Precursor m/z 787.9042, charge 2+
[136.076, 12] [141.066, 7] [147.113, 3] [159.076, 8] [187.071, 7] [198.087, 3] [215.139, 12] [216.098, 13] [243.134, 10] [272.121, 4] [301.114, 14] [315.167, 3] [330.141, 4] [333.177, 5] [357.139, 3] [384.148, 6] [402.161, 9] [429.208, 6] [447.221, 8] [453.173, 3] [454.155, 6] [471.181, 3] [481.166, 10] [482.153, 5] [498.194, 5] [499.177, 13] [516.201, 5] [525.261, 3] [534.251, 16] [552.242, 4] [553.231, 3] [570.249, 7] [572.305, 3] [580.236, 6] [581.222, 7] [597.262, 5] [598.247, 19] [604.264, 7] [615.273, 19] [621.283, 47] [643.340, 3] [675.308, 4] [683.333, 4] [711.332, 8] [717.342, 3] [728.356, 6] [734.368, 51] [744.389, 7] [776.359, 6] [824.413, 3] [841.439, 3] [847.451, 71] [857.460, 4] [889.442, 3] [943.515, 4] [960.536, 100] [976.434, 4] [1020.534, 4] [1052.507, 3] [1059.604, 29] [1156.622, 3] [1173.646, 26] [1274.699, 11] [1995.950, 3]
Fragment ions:
147.113 y1 +K
333.177 y3 +GE
447.221 y4 +N
534.251 y5 +S
621.283 y6 +S
734.368 y7 +L
847.451 y8 +I
960.536 y9 +I
1059.604 y10 +V
1173.646 y11 +N
1274.699 y12 +T
187.071 b2 +N[+0.9840]A
301.114 b3 +N
402.161 b4 +T
516.201 b5 +N
615.273 b6 +V
728.356 b7 +I
841.439 b8 +I
315.167 y3-H2O
429.208 y4-H2O
717.342 y7-NH3
943.515 y9-NH3
1156.622 y11-NH3
384.148 b4-H2O
498.194 b5-H2O
499.177 b5-NH3
597.262 b6-H2O
598.247 b6-NH3
711.332 b7-NH3
824.413 b8-NH3
159.076 a2
198.087 internal NT-H2O
216.098 internal NT
330.141 internal NTN
Possible peptides:
1. N[+0.9840]ANTNVIILSSNGEK [95%]
Elemental formula: C65H111N19O26; Calculated mass: 1573.7948 Da; Precursor mass error: -0.6 ppm; Cleavages seen: 12 of 14; Source protein: Protein involved in gliding motility SprC (SAMN05444388_108160, A0A1M5RIS8); Protein positions: 425-439

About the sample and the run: The sample was prepared from Flavobacterium johnsoniae. Sample details: strain: CJ1827 (streptomycin-resistant derivative of ATCC 17061); material: cell lysate; medium: Casitone Yeast Extract (CYE); extract: anti-GFP co-immunoprecipitation after DSSO cross-linking. Digestion protease: trypsin. Measured on Q Exactive Plus. Peaks come from MaxQuant's processed lists, in which most multiply charged fragments are given as 1+.